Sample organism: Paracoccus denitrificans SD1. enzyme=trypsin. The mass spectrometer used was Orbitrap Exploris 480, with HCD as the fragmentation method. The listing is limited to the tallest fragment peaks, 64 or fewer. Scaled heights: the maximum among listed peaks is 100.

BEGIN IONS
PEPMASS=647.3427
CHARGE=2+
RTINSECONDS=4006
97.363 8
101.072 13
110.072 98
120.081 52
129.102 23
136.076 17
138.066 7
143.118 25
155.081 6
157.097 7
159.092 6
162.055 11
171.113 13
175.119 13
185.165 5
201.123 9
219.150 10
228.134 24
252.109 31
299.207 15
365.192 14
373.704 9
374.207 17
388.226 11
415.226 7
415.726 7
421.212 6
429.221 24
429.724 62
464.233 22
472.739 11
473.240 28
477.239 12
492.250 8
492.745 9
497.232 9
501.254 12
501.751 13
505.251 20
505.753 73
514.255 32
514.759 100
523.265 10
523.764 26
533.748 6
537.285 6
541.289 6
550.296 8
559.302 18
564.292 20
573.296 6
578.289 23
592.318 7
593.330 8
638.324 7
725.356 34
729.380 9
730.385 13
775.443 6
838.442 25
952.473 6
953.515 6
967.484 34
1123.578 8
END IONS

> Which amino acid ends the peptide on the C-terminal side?
R = arginine.

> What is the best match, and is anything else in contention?
1) GLGVELFTGSTGR | 99%

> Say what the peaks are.
120.081: F immonium | 725.356: y7 | 967.484: y9 | 143.118: a2 | 838.442: y8 | 228.134: b3 | 578.289: y6 | 175.119: y1 | 171.113: b2 | 477.239: y5 | 1123.578: y11

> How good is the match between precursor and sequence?
A theoretical m/z of 647.3435 puts the error at -1.2 ppm.

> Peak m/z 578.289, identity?
The peak at m/z 578.289 belongs to y6, i.e. the last 6 residues (TGSTGR), charge 1+.